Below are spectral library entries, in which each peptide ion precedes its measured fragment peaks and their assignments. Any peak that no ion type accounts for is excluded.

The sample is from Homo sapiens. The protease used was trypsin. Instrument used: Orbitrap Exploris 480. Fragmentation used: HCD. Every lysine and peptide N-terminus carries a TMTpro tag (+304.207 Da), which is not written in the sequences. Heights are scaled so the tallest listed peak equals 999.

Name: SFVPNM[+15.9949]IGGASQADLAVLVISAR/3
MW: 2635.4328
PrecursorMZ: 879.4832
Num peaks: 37
112.087 53 imm R-17
120.081 144 imm F
158.093 44 y1-17
175.119 201 y1
212.103 307 internal PN
216.098 70 internal SQ
246.157 44 y2
284.197 61 internal LAV
305.215 117 intact tag
333.189 83 y3
359.138 178 internal PNM[+15.9949]
371.193 37 internal ADLA
392.246 110 b1
399.224 36 internal DLAV
446.272 88 y4
472.222 36 internal PNM[+15.9949]I
511.321 63 a2
539.315 527 b2
545.341 69 y5
610.389 163 a3
638.383 999 b3
658.424 105 y6
757.495 86 y7
828.528 138 y8
849.480 140 b5
932.514 56 b6-64
941.615 165 y9
996.516 77 b6
1056.642 146 y10
1127.677 183 y11
1255.738 46 y12
1342.772 145 y13
1413.812 44 y14
1470.837 43 y15
1471.829 43 y15+i
1527.852 145 y16
1640.933 37 y17
Certainty: 99%

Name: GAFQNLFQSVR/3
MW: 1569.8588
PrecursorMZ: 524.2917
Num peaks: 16
120.081 999 imm F
158.093 34 y1-17
175.119 261 y1
187.108 34 internal SV
257.162 37 y2-17
305.214 281 intact tag
361.220 42 y3
362.236 76 b1
405.279 58 a2
433.273 336 b2
489.278 97 y4
580.340 146 b3
636.346 172 y5
708.398 48 b4
749.430 34 y6
863.471 61 y7
Certainty: 99%

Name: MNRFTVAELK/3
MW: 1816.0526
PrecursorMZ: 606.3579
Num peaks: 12
120.081 858 imm F
305.215 970 intact tag
353.703 180 b3^2
436.255 506 b1
451.320 999 y1
564.404 489 y2
627.335 452 b8^2
689.372 539 b3-17
693.442 275 y3
836.440 272 b4-17
937.490 385 b5-17
1253.664 575 b8
Certainty: 99%

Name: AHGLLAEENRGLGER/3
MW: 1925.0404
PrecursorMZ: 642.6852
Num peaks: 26
110.071 999 imm H
112.087 180 imm R-17
158.092 186 y1-17
175.119 887 y1
195.088 154 internal HG
257.159 171 b2^2
285.670 391 b3^2
305.215 348 intact tag
308.172 77 internal HGL
342.212 140 b4^2
348.257 84 a1
376.252 185 b1
401.219 95 y7^2
531.289 196 y5
570.333 123 b3
683.418 84 b4
767.391 83 y14-17^2
775.905 111 y14^2
784.405 99 y7-17
913.455 78 y8-17
1042.489 89 y9-17
1113.530 186 y10-17
1130.550 86 y10
1226.614 128 y11-17
1339.703 78 y12-17
1396.721 207 y13-17
Certainty: 99%